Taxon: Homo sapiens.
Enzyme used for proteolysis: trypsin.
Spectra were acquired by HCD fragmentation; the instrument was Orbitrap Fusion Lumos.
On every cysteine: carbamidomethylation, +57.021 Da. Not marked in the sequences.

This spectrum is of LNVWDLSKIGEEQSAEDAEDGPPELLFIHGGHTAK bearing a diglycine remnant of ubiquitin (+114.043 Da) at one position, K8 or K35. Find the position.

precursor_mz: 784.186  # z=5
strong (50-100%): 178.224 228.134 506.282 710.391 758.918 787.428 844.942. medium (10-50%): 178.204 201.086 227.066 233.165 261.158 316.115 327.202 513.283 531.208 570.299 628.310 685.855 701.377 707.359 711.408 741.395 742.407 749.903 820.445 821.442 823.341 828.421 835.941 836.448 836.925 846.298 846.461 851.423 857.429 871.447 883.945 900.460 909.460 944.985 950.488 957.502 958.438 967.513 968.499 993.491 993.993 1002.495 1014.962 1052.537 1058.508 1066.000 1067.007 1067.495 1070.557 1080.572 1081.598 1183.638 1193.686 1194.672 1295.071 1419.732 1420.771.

The peptide is LNVWDLSK[GG]IGEEQSAEDAEDGPPELLFIHGGHTAK, with the modification on K8. Evidence: y13^2 at 710.391, y14^2 at 758.918 and y15^2 at 787.428. Fits K8. Does not fit K35.

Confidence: 99%
Interpreted peaks: 758.92 is y14^2, 710.39 is y13^2, 787.43 is y15^2, 844.94 is y16^2, 506.28 is y14^3, 228.13 is b2, 909.46 is y17^2, 707.36 is y7, 967.51 is y9, 900.46 is y17-H2O^2, 570.30 is y6, 1067.01 is y20^2, 993.99 is y19-NH3^2, 261.16 is int LF, 857.43 is b14^2, 327.20 is b3, 1183.64 is b9, 1058.51 is y20-NH3^2, 233.17 is int LF-CO, 316.12 is int GEE, 836.45 is y16-H2O^2 M+1, 628.31 is b5, 835.94 is y16-H2O^2, 1070.56 is b8, 828.42 is b7, 993.49 is y19-H2O^2, 749.90 is y14-H2O^2, 513.28 is b4, 950.49 is y9-NH3, 1002.50 is y19^2, 1193.69 is y11, 944.99 is y18^2, 820.45 is y8, 883.95 is b15-H2O^2, 701.38 is y13-H2O^2, 201.09 is int AE, 741.40 is b6